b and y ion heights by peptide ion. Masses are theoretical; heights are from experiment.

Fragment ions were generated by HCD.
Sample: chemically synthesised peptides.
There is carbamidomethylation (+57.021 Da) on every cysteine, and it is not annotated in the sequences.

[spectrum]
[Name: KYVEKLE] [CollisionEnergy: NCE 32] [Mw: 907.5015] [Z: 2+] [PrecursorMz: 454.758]
148.060; 87 [y1]
261.145; 42 [y2]
292.166; 21 [b2]
381.231; 12 [b6++]
389.239; 100 [y3]
391.234; 21 [b3]
518.282; 63 [y4]
520.277; 58 [b4]
617.350; 83 [y5]
648.372; 46 [b5]
761.456; 12 [b6]
780.414; 83 [y6]

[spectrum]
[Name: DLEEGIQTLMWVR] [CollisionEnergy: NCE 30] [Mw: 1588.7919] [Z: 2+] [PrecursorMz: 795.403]
175.119; 25 [y1]
229.118; 46 [b2]
274.187; 14 [y2]
358.161; 25 [b3]
460.267; 31 [y3]
487.203; 6 [b4]
544.225; 19 [b5]
591.307; 35 [y4]
657.309; 9 [b6]
681.348; 1 [y11++]
704.391; 22 [y5]
785.368; 1 [b7]
805.439; 48 [y6]
886.415; 4 [b8]
933.497; 100 [y7]
1046.582; 22 [y8]
1103.603; 71 [y9]
1232.646; 40 [y10]
1361.688; 13 [y11]

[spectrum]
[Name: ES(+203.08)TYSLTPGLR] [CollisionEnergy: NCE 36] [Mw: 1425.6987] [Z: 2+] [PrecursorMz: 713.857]
175.119; 45 [y1]
288.203; 3 [y2]
442.277; 100 [y4]
543.325; 50 [y5]
656.409; 43 [y6]
743.441; 97 [y7]
906.504; 38 [y8]
1007.552; 14 [y9]

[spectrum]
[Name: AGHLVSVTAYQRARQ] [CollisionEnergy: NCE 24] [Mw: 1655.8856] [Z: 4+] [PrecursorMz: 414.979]
266.125; 4 [b3]
283.158; 2 [b6++]
329.691; 1 [y5++]
331.846; 5 [y8+++]
374.215; 1 [y3]
379.209; 4 [b4]
383.216; 2 [b8++]
411.222; 15 [y6++]
446.741; 31 [y7++]
478.277; 5 [b5]
497.265; 100 [y8++]
529.290; 2 [y14+++]
546.799; 10 [y9++]
565.309; 13 [b6]
590.315; 9 [y10++]
664.378; 2 [b7]

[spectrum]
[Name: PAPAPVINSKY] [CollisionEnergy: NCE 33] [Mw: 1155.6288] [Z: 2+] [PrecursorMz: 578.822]
169.097; 84 [b2]
182.081; 22 [y1]
266.150; 12 [b3]
310.176; 14 [y2]
337.187; 12 [b4]
397.208; 6 [y3]
410.732; 59 [y7++]
446.250; 5 [y8++]
494.777; 32 [y9++]
511.251; 15 [y4]
530.295; 6 [y10++]
533.308; 4 [b6]
624.335; 23 [y5]
646.392; 2 [b7]
723.404; 8 [y6]
760.435; 2 [b8]
820.456; 100 [y7]
847.467; 2 [b9]
891.493; 16 [y8]
988.546; 40 [y9]
1059.583; 7 [y10]

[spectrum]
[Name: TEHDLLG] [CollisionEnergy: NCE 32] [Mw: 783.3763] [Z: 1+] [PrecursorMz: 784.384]
189.123; 2 [y2]
231.098; 1 [b2]
368.156; 30 [b3]
483.183; 100 [b4]
554.293; 19 [y5]
596.267; 66 [b5]
709.352; 19 [b6]

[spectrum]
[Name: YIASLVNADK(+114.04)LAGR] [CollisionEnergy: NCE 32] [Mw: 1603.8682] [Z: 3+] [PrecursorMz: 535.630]
175.119; 5 [y1]
232.140; 17 [y2]
277.155; 26 [b2]
303.178; 20 [y3]
329.703; 2 [y5++]
348.192; 2 [b3]
387.217; 1 [y6++]
416.262; 21 [y4]
422.735; 5 [y7++]
479.757; 11 [y8++]
529.291; 14 [y9++]
585.833; 5 [y10++]
629.349; 6 [y11++]
658.399; 18 [y5]
664.868; 9 [y12++]
773.426; 30 [y6]
844.464; 36 [y7]
958.506; 100 [y8]
1057.575; 32 [y9]
1170.659; 2 [y10]
1257.691; 2 [y11]

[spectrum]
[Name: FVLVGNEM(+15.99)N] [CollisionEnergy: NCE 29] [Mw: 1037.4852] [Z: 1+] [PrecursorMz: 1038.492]
247.144; 100 [b2]
280.096; 89 [y2]
360.228; 90 [b3]
409.139; 18 [y3]
459.297; 23 [b4]
580.203; 26 [y5]
679.272; 26 [y6]
759.404; 21 [b7]
792.356; 25 [y7]

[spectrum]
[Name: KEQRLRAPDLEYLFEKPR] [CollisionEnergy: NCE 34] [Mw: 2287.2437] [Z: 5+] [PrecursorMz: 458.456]
136.589; 3 [y2++]
175.119; 35 [y1]
200.637; 3 [y3++]
258.145; 2 [b2]
265.158; 3 [y4++]
272.172; 91 [y2]
338.692; 27 [y5++]
365.540; 12 [b9+++]
395.235; 12 [y6++]
400.267; 72 [y3]
403.235; 6 [b10+++]
446.249; 14 [b11+++]
476.766; 10 [y7++]
490.293; 2 [b8++]
500.604; 2 [b12+++]
529.309; 100 [y4]
541.287; 20 [y8++]
542.305; 2 [b4]
547.807; 38 [b9++]
587.321; 3 [b14+++]
597.830; 3 [y9++]
604.349; 17 [b10++]
655.389; 8 [b5]
668.870; 84 [b11++]
676.378; 80 [y5]
750.402; 25 [b12++]
789.462; 11 [y6]
806.944; 7 [b13++]
952.525; 3 [y7]
1081.568; 1 [y8]

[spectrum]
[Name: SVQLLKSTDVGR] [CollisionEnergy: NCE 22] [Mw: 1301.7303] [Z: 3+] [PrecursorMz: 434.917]
187.108; 22 [b2]
232.140; 3 [y2]
315.166; 7 [b3]
331.209; 7 [y3]
381.709; 8 [y7++]
428.250; 4 [b4]
429.258; 3 [b8++]
438.251; 12 [y8++]
446.236; 6 [y4]
494.793; 26 [y9++]
547.283; 2 [y5]
558.822; 100 [y10++]
608.356; 2 [y11++]
634.315; 10 [y6]
762.410; 3 [y7]
875.495; 2 [y8]

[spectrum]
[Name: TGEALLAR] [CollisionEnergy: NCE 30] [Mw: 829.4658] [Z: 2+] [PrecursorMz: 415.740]
159.076; 53 [b2]
175.119; 38 [y1]
246.156; 24 [y2]
288.119; 22 [b3]
359.156; 7 [b4]
359.240; 39 [y3]
472.324; 50 [y4]
543.361; 100 [y5]
672.404; 54 [y6]
729.425; 54 [y7]